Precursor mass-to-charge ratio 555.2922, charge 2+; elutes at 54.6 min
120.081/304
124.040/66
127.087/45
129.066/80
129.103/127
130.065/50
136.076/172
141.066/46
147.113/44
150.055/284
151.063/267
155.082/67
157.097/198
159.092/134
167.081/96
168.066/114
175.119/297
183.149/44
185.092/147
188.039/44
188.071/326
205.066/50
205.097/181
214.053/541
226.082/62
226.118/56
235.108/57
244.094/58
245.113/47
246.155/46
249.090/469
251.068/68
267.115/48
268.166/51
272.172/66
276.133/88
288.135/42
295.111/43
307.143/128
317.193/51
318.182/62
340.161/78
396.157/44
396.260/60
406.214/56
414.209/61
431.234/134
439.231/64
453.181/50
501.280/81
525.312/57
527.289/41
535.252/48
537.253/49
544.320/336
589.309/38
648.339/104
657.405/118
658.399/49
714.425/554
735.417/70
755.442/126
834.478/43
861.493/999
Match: TM(+15.99)FGIINAAR [high]
Mods: oxidation on M2
Mass error: -0.1 ppm
From protein: Phosphoenolpyruvate carboxylase (ppc, A0A918Q298)
Residues: 837-846
Species: Echinicola pacifica
Neutral mass: 1108.570 Da
Stretches of unproven order: T1-M2
Annotated peaks: 120.081 immonium F, 175.119 y1+, 185.092 b2-CH4SO+, 205.097 int FG, 246.155 y2+, 249.090 b2+, 267.115 int M(+15.99)F-CO, 295.111 int M(+15.99)F, 317.193 y3+, 318.182 int FGI, 396.157 b3+, 414.209 y4-NH3+, 431.234 y4+, 453.181 b4+, 527.289 y5-NH3+, 544.320 y5+, 657.405 y6+, 714.425 y7+, 861.493 y8+

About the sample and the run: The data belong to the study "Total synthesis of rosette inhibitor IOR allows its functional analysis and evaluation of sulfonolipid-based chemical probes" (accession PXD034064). Peptides were generated by digestion with trypsin.